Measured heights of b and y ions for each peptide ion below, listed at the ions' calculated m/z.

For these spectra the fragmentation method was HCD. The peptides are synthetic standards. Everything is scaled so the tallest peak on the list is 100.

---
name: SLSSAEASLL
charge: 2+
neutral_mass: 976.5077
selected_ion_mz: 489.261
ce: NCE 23
mass_to_charge: [132.1019,201.1234,245.1860,646.3043,733.3363,846.4203,777.3989]
rel: [100,44,19,17,13,13,8]
ion: ["y1","b2","y2","b7","b8","b9","y8"]

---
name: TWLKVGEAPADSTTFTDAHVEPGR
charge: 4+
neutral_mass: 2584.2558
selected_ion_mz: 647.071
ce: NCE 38
mass_to_charge: [329.1932,288.1343,458.2358,557.3042,765.4002,694.3631,981.4749,1128.5432,347.6852,880.4272,615.2991,175.1190,564.7753,491.2411,885.4828,383.2037,1229.5909,401.2183,766.8524,440.7172,709.3389,814.4457,628.3817,567.6006,665.8229,802.3710,850.8973,232.1404,785.3815,529.3133,1532.6976,685.4032]
rel: [100,63,45,42,35,35,33,23,23,21,21,19,19,18,18,15,13,12,11,9,9,8,7,7,6,6,5,3,3,3,3,3]
ion: ["y3","b2","y4","y5","y7","y6","y9","y10","y6²⁺","y8","y11²⁺","y1","y10²⁺","y9²⁺","b8","y7²⁺","y11","b3","y14²⁺","y8²⁺","y13²⁺","b7","b5","y16³⁺","y12²⁺","y15²⁺","y16²⁺","y2","b22³⁺","b4","y14","b6"]

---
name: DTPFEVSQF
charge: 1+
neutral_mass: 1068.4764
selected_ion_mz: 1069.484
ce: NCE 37
mass_to_charge: [461.2031,590.2457,217.0819,314.1347,294.1448,166.0863,381.1768,689.3141,480.2453]
rel: [100,74,56,53,29,27,21,11,4]
ion: ["b4","b5","b2","b3","y2","y1","y3","b6","y4"]

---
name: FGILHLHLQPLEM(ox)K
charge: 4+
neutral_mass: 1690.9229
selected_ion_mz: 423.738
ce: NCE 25
mass_to_charge: [633.3276,530.3085,515.6254,317.1674,353.8748,409.7372,423.1908,466.2793,818.4672,294.1482,536.2748,687.8818,458.9236,631.3397,562.8102,147.1128,931.5512,205.0972,421.2289,318.1812,681.4083,578.8349,496.6183,568.3242,635.3770,761.3862,506.2682]
rel: [100,98,59,56,53,44,43,35,27,22,21,14,11,10,8,8,7,7,4,4,4,4,3,3,3,2,2]
ion: ["y5","b9²⁺","y13³⁺","y5²⁺","b9³⁺","b7²⁺","y3","b8²⁺","b7","y2","y4","y11²⁺","y11³⁺","y10²⁺","y9²⁺","y1","b8","b2","y10³⁺","b3","b6","b10²⁺","y12³⁺","b5","b11²⁺","y6","y8²⁺"]

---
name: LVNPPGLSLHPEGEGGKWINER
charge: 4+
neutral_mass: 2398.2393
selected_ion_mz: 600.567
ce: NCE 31
mass_to_charge: [691.6886,659.3376,686.3362,988.5029,213.1598,327.2027,175.1190,717.3679,626.9868,480.2565,531.2885,939.9765,754.8657,418.2045,854.9237,573.2885,570.2849,811.4077,457.8932,729.7029,777.8992,637.8098,1371.6652,359.1876,902.4843,607.9796,911.4658,959.5057,1145.5698,541.2742]
rel: [100,67,39,39,34,13,12,12,8,8,8,7,7,7,6,6,6,6,5,4,4,3,3,3,3,3,3,3,2,2]
ion: ["y19³⁺","y18³⁺","y12²⁺","y18²⁺","b2","b3","y1","y5","y17³⁺","y8²⁺","y4","y17²⁺","y13²⁺","y3","y15²⁺","y10²⁺","y15³⁺","y14²⁺","y12³⁺","y20³⁺","b16²⁺","y11²⁺","y12","y5²⁺","y7","y16³⁺","y16²⁺","y8","y10","y14³⁺"]

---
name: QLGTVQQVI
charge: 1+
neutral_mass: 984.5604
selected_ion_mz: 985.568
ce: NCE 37
mass_to_charge: [242.1499,400.2191,299.1714,132.1019,231.1703,499.2875]
rel: [100,84,65,48,37,26]
ion: ["b2","b4","b3","y1","y2","b5"]

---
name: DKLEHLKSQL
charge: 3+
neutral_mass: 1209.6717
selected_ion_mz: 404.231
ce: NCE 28
mass_to_charge: [132.1019,484.2822,363.2189,312.1610,476.2665,623.3148,540.2958,475.2875,588.3715,244.1292,736.3988,432.7505,486.2558,427.7402,357.2133,347.1925,548.3297,725.4304,368.7030,864.4938,260.1605,854.4730,951.5258]
rel: [100,71,60,55,50,42,39,39,36,32,26,24,24,22,19,18,14,12,9,7,5,4,2]
ion: ["y1","y8²⁺","y6²⁺","b5²⁺","b8²⁺","b5","b9²⁺","y4","y5","b2","b6","b7²⁺","b4","y7²⁺","b3","y3","y9²⁺","y6","b6²⁺","b7","y2","y7","b8"]

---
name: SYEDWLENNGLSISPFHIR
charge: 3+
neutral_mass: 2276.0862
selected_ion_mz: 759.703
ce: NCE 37
mass_to_charge: [956.5312,756.4152,669.3831,251.1026,175.1190,869.4992,288.2030,1126.6367,1069.6152,425.2619,572.3303,1240.6797,335.1952,380.1452,495.1722,378.7112,1483.7653]
rel: [100,96,76,48,43,39,30,28,16,15,14,13,12,10,10,9,8]
ion: ["y8","y6","y5","b2","y1","y7","y2","y10","y9","y3","y4","y11","y5²⁺","b3","b4","y6²⁺","y13"]